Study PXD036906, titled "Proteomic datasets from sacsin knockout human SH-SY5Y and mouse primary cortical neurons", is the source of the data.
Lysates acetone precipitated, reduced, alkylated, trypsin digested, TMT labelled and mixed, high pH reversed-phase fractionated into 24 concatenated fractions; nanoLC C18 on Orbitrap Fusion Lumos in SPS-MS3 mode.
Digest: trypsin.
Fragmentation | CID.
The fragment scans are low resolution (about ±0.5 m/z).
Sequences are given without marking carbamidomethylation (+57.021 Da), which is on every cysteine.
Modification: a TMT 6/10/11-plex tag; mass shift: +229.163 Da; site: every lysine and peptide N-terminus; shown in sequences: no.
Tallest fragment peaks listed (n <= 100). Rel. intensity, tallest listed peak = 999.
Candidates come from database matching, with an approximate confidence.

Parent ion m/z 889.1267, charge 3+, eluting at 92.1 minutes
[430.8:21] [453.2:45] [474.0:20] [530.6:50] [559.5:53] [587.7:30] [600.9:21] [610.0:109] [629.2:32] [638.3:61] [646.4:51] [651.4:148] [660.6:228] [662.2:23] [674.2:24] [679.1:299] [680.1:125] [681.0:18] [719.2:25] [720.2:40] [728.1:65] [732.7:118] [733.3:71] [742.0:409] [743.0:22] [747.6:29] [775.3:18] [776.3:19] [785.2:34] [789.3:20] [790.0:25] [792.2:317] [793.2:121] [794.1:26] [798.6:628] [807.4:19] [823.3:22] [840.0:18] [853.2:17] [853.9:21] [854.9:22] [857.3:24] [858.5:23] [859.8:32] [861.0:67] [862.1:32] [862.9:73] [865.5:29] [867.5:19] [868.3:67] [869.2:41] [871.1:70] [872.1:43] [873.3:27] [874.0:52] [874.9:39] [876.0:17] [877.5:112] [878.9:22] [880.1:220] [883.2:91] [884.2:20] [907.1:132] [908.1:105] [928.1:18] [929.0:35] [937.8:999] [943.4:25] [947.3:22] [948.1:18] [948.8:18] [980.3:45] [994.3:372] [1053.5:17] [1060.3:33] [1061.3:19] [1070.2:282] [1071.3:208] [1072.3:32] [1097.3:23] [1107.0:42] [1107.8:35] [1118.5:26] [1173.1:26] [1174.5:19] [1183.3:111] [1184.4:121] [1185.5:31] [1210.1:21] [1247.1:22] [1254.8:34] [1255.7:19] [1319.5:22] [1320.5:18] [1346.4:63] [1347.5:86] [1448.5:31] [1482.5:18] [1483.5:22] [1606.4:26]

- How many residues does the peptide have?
  A total of 20 residues.

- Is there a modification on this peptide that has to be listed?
  No, none.

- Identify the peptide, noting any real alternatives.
  RFQAQSLGTTYIYDIPEMFR
Conf.: very strong, 99%

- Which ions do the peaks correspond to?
  - y3, 453.2
- b9++, 610.0
- b10-H2O++, 651.4
- b10++, 660.6
- y5, 679.1
- y5 iso1, 680.1
- b11-H2O++, 732.7
- b11++, 742.0
- y6, 792.2
- y6 iso1, 793.2
- b12++, 798.6
- y14++, 859.8
- b13++, 880.1
- parent-H2O+++, 883.2
- y7, 907.1
- b14++, 937.8
- b6, 947.3
- b15++, 994.3
- b7, 1060.3
- b7 iso1, 1061.3
- y8, 1070.2
- y8 iso1, 1071.3
- b17++, 1107.0
- y9, 1183.3
- b10, 1319.5
- b10 iso1, 1320.5
- y10, 1346.4